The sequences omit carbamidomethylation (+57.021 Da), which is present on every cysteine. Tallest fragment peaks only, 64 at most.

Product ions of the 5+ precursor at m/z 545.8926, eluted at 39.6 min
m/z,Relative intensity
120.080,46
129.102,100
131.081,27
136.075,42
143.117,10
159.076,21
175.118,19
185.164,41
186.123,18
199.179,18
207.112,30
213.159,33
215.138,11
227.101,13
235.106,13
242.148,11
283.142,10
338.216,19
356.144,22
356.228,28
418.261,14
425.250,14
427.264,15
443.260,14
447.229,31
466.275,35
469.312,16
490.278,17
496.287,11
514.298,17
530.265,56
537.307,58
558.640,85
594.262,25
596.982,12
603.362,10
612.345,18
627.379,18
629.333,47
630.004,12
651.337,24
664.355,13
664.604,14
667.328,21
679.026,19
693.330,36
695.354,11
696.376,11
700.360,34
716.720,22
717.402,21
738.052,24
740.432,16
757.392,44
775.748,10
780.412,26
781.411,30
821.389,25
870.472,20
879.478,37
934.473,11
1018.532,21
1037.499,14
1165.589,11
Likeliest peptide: ASGGKLIFYDLRGEGVKLQVM(ox)ANSR (prob. 0.99)
Formula: C119H197N35O36S
Monoisotopic mass: 2724.4381 Da
Mass error: -4.2 ppm
Species: Homo sapiens
Observed mass: 2724.427 Da
Residues the ladder does not order: A1-S2, G3-K5, L11-K17, A22-S24
Annotation: {"immonium F": 120.080, "a(2)": 131.081, "immonium Y": 136.075, "b(2)": 159.076, "y(1)": 175.118, "GGKL internal": 356.228, "y(4)": 447.229, "VKLQ internal": 469.312, "b(6)-H2O": 496.287, "b(6)": 514.298, "y(5)-CH4SO": 530.265, "LIFY internal": 537.307, "y(15)^3": 558.640, "y(5)": 594.262, "y(16)^3": 596.982, "b(7)": 627.379, "y(6)-CH4SO": 629.333, "y(17)^3": 651.337, "y(6)": 693.330, "y(18)^3": 700.360, "y(19)^3": 738.052, "y(7)-CH4SO": 757.392, "y(20)^3": 775.748, "y(7)": 821.389, "y(8)-CH4SO": 870.472, "y(8)": 934.473}

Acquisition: Derived from Homo sapiens. The proteins were cleaved with trypsin. Dissociation method: HCD.